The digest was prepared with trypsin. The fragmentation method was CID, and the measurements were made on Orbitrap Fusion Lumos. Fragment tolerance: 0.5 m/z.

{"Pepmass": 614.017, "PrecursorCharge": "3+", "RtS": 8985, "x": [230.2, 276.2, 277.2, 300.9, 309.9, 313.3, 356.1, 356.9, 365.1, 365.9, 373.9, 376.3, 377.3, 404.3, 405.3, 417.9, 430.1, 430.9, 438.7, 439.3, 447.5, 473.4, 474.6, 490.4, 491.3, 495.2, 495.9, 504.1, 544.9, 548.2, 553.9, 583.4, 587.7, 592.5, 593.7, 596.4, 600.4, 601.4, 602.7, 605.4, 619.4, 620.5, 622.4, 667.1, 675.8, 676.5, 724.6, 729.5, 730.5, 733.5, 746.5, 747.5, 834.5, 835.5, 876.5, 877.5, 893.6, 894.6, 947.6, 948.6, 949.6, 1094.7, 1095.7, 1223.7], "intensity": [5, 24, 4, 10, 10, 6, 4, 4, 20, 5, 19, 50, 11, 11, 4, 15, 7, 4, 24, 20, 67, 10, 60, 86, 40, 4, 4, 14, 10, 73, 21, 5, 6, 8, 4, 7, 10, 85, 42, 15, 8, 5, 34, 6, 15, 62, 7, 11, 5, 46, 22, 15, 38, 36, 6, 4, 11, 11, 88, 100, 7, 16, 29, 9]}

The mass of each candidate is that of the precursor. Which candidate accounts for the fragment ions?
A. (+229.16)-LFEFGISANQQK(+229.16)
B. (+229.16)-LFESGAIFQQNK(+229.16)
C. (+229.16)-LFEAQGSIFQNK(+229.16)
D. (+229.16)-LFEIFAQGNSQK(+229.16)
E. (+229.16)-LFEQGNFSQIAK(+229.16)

Answer: B

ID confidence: 0.99
What each peak is: b(7) (947.6), y(2) or b(2) (490.4), b(3)-H2O or y(3)-NH3 (601.4), b(8)++ (548.2), y(5)++ (447.5), b(7)++ (474.6), y(1) (376.3), b(6) (834.5), y(4) (746.5), y(4)++ (373.9), b(8) (1094.7), y(10)++ or b(10)++ (675.8), b(6)++ (417.9), y(6)++ (504.1), y(5) (893.6), y(4)-NH3 (729.5), y(1) isotope (377.3), y(3)-H2O (600.4), y(3)++ (309.9), y(2)-NH3 or b(2)-NH3 (473.4), b(3) (619.4), y(5)-NH3 (876.5), y(4)-NH3 isotope (730.5)